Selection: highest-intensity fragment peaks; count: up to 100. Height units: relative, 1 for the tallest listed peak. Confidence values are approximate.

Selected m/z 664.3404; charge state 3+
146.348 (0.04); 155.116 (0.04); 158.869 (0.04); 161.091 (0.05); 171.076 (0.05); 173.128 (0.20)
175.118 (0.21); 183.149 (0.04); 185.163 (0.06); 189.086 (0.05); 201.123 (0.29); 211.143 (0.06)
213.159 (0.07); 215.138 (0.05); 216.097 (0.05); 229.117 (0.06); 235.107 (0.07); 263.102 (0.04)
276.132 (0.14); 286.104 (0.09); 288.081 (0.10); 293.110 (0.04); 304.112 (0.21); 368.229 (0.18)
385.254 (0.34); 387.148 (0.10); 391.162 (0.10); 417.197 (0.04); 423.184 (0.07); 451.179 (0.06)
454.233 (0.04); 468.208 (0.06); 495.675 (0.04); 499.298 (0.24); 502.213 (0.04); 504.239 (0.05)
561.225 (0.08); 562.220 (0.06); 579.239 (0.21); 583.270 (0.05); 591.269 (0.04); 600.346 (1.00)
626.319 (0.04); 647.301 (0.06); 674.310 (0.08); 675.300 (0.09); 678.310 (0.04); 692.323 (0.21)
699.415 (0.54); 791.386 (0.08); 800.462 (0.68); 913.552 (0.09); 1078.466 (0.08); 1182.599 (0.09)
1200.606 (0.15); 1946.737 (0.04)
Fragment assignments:
161.091	a2
171.076	b2-H2O
173.128	int(TV-CO)
175.118	y1
183.149	int(PL-CO)
185.163	int(IV-CO)
189.086	b2
201.123	int(TV)
211.143	int(PL)
213.159	int(IV)
215.138	int(LT)
216.097	int(TN)
229.117	int(DL)
235.107	int(DF-CO)
263.102	int(DF)
276.132	int(FQ)
286.104	b3-H2O
288.081	int(GDD)
304.112	b3
368.229	y3-NH3
385.254	y3
387.148	int(VGDD)
391.162	int(DFQ)
423.184	a4
451.179	b4
499.298	y4
561.225	b5-H2O
562.220	b5-NH3
579.239	b5
600.346	y5
674.310	b6-H2O
675.300	b6-NH3
692.323	b6
699.415	y6
791.386	b7
800.462	y7
913.552	y8
1078.466	b10
1182.599	y11-H2O
1200.606	y11
Interpretation: TSDFQIVGDDLTVTNPLR, 0.99
Formula: C86H139N23O31
Calculated monoisotopic mass: 1990.0007 Da
Precursor mass error: -0.7 ppm
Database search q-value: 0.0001
Organism: Aspergillus brasiliensis
Measured neutral mass: 1989.999 Da
Residues whose order the peaks leave open: T1-S2, G8-D10, P16-L17

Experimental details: The biological material was derived from Aspergillus brasiliensis CBS 101740. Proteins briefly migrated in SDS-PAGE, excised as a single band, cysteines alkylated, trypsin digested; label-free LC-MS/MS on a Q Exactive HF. The sample: strain: CBS 101740; material: conidia; treatment: untreated control; dose: 0 J/cm2. Proteolysis: trypsin. Spectra were acquired on Q Exactive HF.